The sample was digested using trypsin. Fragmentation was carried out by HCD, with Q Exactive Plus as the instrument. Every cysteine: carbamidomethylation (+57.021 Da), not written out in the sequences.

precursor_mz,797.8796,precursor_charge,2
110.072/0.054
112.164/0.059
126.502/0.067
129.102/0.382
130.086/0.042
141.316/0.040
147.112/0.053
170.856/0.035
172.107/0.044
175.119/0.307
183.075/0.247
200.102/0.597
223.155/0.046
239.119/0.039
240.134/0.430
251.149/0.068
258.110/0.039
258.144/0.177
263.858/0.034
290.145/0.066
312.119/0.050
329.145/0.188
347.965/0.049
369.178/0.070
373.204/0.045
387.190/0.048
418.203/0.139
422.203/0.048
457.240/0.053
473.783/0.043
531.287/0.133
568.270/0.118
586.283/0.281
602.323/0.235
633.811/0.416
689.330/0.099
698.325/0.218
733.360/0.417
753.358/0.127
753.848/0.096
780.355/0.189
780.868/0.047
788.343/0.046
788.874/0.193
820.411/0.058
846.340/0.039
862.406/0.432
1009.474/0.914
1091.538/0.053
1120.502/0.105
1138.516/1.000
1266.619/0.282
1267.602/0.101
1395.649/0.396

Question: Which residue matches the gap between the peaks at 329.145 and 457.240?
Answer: With a residue mass of 128.095, lysine (K) matches the gap of 128.095.

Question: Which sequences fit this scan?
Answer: AQEKEFEMALQDR 0.99

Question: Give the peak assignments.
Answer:
m/z 172.107: a2
m/z 175.119: y1
m/z 183.075: b2-NH3
m/z 200.102: b2
m/z 240.134: internal-EK-H2O
m/z 258.110: internal-QE
m/z 258.144: internal-EK
m/z 290.145: y2
m/z 312.119: b3-NH3
m/z 329.145: b3
m/z 418.203: y3
m/z 457.240: b4
m/z 531.287: y4
m/z 568.270: b5-H2O
m/z 586.283: b5
m/z 602.323: y5
m/z 633.811: y10++
m/z 689.330: y11-H2O++
m/z 698.325: y11++
m/z 753.358: y12-H2O++
m/z 753.848: y12-NH3++
m/z 788.874: precursor-H2O++
m/z 1009.474: y8
m/z 1120.502: y9-H2O
m/z 1138.516: y9
m/z 1266.619: y10
m/z 1395.649: y11